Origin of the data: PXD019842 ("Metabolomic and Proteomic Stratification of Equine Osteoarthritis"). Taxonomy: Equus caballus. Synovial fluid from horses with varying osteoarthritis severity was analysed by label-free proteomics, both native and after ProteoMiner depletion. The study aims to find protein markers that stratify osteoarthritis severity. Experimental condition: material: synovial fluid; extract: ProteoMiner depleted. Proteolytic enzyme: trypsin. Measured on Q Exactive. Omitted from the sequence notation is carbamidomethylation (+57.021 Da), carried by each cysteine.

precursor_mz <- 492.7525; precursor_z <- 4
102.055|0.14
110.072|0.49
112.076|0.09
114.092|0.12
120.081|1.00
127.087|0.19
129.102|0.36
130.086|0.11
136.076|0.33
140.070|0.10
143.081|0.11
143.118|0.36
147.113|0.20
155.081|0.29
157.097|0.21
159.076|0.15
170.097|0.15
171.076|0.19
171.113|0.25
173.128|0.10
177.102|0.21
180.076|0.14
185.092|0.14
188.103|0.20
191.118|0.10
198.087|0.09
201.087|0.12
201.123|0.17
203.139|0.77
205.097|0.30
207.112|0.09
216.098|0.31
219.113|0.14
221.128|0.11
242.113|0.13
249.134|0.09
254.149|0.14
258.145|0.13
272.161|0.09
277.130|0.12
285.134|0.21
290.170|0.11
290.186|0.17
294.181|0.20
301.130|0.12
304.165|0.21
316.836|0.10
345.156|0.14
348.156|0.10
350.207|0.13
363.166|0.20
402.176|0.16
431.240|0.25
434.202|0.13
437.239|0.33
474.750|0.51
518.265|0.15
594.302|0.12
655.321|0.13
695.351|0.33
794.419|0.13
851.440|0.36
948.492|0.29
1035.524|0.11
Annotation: E immonium = 102.06 | H immonium = 110.07 | F immonium = 120.08 | PG-28 internal = 127.09 | y1-18 = 129.10 | y1-17 = 130.09 | Y immonium = 136.08 | GL-28 internal = 143.12 | y1 = 147.11 | PG internal = 155.08 | GV internal = 157.10 | TG internal = 159.08 | GL internal = 171.11 | VT-28 internal = 173.13 | SP internal = 185.09 | a2 = 188.10 | FA-28 internal = 191.12 | b2-18 = 198.09 | AE internal = 201.09 | VT internal = 201.12 | b2 = 216.10 | FA internal = 219.11 | SPG internal = 242.11 | PGV internal = 254.15 | VTG internal = 258.15 | TGL internal = 272.16 | HF internal = 285.13 | y2 = 294.18 | YH internal = 301.13 | y8(3+) = 316.84 | b3-18 = 345.16 | FAE internal = 348.16 | b3 = 363.17 | TYH internal = 402.18 | y3 = 431.24 | b4 = 434.20 | y8(2+) = 474.75 | y9(2+) = 518.27 | y4 = 594.30 | PGVTYH internal = 655.32 | y5 = 695.35 | y6 = 794.42 | y7 = 851.44 | y8 = 948.49 | y9 = 1035.52
Proposed peptide: NTFAEVTGLSPGVTYHFK, 99%
PTMs: none; Calculated monoisotopic mass: 1966.9789 Da; Mass error: +1.0 ppm; Share of listed intensity explained: 73%; Taxon: Equus caballus; Neutral mass: 1966.981 Da; Order taken from the database: N1-T2, E5-L9